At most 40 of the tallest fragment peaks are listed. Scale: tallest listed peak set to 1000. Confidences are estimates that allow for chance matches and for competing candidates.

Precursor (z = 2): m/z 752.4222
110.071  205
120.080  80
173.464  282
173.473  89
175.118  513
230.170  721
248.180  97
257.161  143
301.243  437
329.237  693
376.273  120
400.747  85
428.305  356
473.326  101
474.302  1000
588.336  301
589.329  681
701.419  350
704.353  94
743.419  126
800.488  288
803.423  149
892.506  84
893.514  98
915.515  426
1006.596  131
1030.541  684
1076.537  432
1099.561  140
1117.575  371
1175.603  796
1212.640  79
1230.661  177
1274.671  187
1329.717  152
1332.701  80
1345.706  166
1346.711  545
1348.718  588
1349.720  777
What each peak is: 175.12 y1, 230.17 whole tag, 257.16 y2-NH3, 301.24 a1, 329.24 b1, 428.31 b2, 474.30 y4, 588.34 b3, 589.33 y5, 701.42 b4, 704.35 y6, 743.42 precursor-H2O 2+, 800.49 b5, 803.42 y7, 915.52 b6, 1030.54 b7, 1076.54 y9, 1099.56 b8-H2O, 1117.58 b8, 1175.60 y10, 1212.64 b9-H2O, 1230.66 b9, 1329.72 b10
Assignment: (+229.16)-VVC(+57.02)LVDDSIVR
Match confidence: 0.99
Calculated monoisotopic mass: 1502.8330 Da
Precursor error: -2.1 ppm
Matched intensity: 71%
Backbone bonds with an ion: 10 of 10
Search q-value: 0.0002
Source protein: Amidophosphoribosyltransferase (CTHT_0062440, G0SE51)
Stretches of unproven order: none

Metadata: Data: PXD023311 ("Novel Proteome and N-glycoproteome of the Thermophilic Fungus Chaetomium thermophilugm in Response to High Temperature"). This one is from Thermochaetoides thermophila. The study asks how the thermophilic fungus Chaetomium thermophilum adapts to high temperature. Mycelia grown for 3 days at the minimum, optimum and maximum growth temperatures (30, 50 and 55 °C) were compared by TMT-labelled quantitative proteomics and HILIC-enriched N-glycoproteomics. Proteolytic enzyme: trypsin. Spectra were acquired by HCD fragmentation; the instrument was Q Exactive Plus.